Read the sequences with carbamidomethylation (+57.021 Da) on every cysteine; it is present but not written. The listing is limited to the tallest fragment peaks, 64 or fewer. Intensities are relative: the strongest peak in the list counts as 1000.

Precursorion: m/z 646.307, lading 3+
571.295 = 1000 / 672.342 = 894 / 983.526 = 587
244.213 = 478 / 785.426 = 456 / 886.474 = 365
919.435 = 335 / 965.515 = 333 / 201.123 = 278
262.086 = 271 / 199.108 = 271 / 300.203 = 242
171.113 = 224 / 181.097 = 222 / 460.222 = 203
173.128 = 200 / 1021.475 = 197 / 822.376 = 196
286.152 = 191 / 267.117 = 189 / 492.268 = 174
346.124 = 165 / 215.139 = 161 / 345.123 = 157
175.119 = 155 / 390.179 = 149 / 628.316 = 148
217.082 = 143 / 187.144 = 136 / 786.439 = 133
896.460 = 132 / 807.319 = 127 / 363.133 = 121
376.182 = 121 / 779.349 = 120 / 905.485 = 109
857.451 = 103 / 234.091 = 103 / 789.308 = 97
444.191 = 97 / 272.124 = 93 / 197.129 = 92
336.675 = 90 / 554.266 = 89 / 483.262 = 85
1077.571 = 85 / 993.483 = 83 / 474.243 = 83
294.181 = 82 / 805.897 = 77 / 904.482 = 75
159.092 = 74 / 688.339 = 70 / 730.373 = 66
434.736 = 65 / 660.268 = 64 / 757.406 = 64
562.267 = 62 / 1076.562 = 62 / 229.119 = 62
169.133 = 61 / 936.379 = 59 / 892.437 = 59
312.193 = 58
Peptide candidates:
- TCTVSEEFPTITPNQGR	99%
Formula: C81H129N23O30S
Calculated mass: 1935.8996 Da
Matched intensity: 67%
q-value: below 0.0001
Observed mass: 1935.899 Da
Stretches of unproven order: T1-C2, V4-E7, N14-G16
Annotation: 175.12: y1, 474.24: y4, 571.30: y5, 286.15: y5++, 672.34: y6, 336.68: y6++, 785.43: y7, 886.47: y8, 983.53: y9, 492.27: y9++, 262.09: b2, 363.13: b3, 807.32: b7, 554.27: y5-NH3, 434.74: y8-H2O++, 965.52: y9-H2O, 483.26: y9-H2O++, 345.12: b3-H2O, 444.19: b4-H2O, 660.27: b6-H2O, 789.31: b7-H2O, 936.38: b8-H2O, 234.09: a2, 171.11: int(PT-CO), 173.13: int(TV-CO), 181.10: int(PT-H2O), 187.14: int(TI-CO), 197.13: int(TI-H2O), 199.11: int(PT), 201.12: int(TV), 215.14: int(TI), 217.08: int(SE), 294.18: int(PTI-H2O), 312.19: int(PTI), 346.12: int(SEE)

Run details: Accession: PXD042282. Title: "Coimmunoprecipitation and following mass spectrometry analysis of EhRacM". The sample analysed here came from Entamoeba histolytica HM-1:IMSS. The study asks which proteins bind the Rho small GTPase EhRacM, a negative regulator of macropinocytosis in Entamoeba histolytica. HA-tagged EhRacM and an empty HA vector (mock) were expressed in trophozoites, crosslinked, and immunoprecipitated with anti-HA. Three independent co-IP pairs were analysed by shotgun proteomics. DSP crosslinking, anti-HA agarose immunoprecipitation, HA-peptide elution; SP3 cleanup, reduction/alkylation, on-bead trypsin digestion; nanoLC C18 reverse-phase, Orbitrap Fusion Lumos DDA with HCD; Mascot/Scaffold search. Experimental condition: strain: HM-1:IMSS; material: trophozoites; genotype: HA-EhRacM overexpression; treatment: DSP crosslinking; medium: BIS medium; extract: anti-HA co-immunoprecipitation eluate. The protease here was trypsin. Acquisition instrument: Orbitrap Fusion Lumos.